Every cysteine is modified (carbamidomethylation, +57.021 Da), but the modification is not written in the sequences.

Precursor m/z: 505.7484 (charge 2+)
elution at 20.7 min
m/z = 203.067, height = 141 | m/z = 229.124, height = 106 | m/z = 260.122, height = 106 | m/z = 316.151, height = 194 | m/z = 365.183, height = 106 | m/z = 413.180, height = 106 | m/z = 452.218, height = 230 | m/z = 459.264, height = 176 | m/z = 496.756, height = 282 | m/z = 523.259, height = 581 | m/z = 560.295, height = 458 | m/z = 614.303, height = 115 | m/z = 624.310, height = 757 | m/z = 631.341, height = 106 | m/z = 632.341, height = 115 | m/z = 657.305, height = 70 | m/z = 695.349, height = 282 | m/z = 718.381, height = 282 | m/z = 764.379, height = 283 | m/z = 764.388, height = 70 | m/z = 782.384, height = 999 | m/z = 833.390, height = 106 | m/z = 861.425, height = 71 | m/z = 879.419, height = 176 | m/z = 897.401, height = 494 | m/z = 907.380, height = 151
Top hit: LDSATASM[Oxidation]AK (0.99)
Precursor mass error: +7.2 ppm; Explained intensity: 69%; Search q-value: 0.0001; Protein: Long-chain specific acyl-CoA dehydrogenase, mitochondrial (acadl.L, Q6DDM7); Species: Xenopus laevis; Neutral mass: 1009.482 Da; Stretches of unproven order: M8-K10
Peak annotations:
203.07: int(DS)
229.12: b2
316.15: b3
365.18: y3
452.22: y4
523.26: y5
624.31: y6
631.34: y7-64
695.35: y7
718.38: y8-64
764.38: y8-18
782.38: y8
897.40: y9

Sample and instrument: The sample was taken from Xenopus laevis. Experimental condition: material: chromatin immunoprecipitate from sperm nuclei replicated in egg extract; extract: formaldehyde cross-linked chromatin immunoprecipitation, in-gel tryptic digest. The enzyme used for digestion was trypsin. The data come from TripleTOF 4600.